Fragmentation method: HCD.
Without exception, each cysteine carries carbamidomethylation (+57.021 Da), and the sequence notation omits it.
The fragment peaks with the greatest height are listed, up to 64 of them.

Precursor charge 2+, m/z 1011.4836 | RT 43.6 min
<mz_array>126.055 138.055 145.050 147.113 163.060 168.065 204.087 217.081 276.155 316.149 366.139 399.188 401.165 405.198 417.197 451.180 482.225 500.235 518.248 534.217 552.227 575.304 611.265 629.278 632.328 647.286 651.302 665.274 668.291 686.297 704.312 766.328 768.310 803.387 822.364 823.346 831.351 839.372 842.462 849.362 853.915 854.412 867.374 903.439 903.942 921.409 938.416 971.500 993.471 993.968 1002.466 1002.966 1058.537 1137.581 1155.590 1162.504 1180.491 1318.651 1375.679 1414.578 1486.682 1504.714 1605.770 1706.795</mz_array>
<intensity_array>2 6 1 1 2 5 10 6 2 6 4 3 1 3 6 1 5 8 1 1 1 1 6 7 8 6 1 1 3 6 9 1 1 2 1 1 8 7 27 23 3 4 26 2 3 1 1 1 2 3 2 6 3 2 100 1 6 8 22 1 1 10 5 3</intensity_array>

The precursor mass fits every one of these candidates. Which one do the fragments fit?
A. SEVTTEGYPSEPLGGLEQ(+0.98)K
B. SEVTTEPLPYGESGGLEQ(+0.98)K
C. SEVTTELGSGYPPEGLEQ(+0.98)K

Answer A: SEVTTEGYPSEPLGGLEQ(+0.98)K.

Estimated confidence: 0.99
Fragment ions:
| m/z | ion |
|---|---|
| 147.113 | y1 |
| 217.081 | b2 |
| 276.155 | y2 |
| 316.149 | b3 |
| 399.188 | b4-H2O |
| 405.198 | y3 |
| 417.197 | b4 |
| 451.180 | int. TEGY |
| 500.235 | b5-H2O |
| 518.248 | b5 |
| 575.304 | y5 |
| 629.278 | b6-H2O |
| 632.328 | y6 |
| 647.286 | b6 |
| 686.297 | b7-H2O |
| 704.312 | b7 |
| 803.387 | y15 2+ |
| 842.462 | y8 |
| 849.362 | b8-H2O |
| 853.915 | y16 2+ |
| 854.412 | y16 2+ isotope |
| 867.374 | b8 |
| 903.439 | y17 2+ |
| 903.942 | y17 2+ isotope |
| 971.500 | y9 |
| 1002.466 | parent-H2O 2+ |
| 1002.966 | parent-NH3 2+ |
| 1058.537 | y10 |
| 1137.581 | y11-H2O |
| 1155.590 | y11 |
| 1162.504 | b11-H2O |
| 1180.491 | b11 |
| 1318.651 | y12 |
| 1375.679 | y13 |
| 1486.682 | b15-H2O |
| 1504.714 | y14 |
| 1605.770 | y15 |
| 1706.795 | y16 |